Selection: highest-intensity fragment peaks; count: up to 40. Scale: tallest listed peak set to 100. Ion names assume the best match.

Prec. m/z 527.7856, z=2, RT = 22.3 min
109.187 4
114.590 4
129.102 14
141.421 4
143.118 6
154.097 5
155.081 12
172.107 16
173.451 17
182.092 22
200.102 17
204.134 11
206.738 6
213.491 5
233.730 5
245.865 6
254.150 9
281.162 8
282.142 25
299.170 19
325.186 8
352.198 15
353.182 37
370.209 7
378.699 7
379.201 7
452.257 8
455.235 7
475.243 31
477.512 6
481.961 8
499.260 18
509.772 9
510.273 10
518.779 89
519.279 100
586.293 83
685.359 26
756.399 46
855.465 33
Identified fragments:
y2	204.134
y5	499.260
y6	586.293
y7	685.359
y8	756.399
y8++	378.699
y9	855.465
b2	200.102
b3	299.170
b4	370.209
y1-H2O	129.102
b2-H2O	182.092
b3-H2O	281.162
b3-NH3	282.142
b4-H2O	352.198
b4-NH3	353.182
a2	172.107
parent-H2O++	518.779
parent-H2O++ isotope	519.279
Likeliest peptide: QAVAVSGTHGK
P(correct): 99%
Alternative assignments: nothing close
Modifications: none
Monoisotopic mass: 1053.5567 Da
Bonds covered: 6 of 10
Observed mass: 1053.557 Da

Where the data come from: The sample: material: cell lysate; treatment: vehicle (DMSO); time: 4 h. Enzyme: trypsin. The spectra were recorded on Orbitrap Fusion.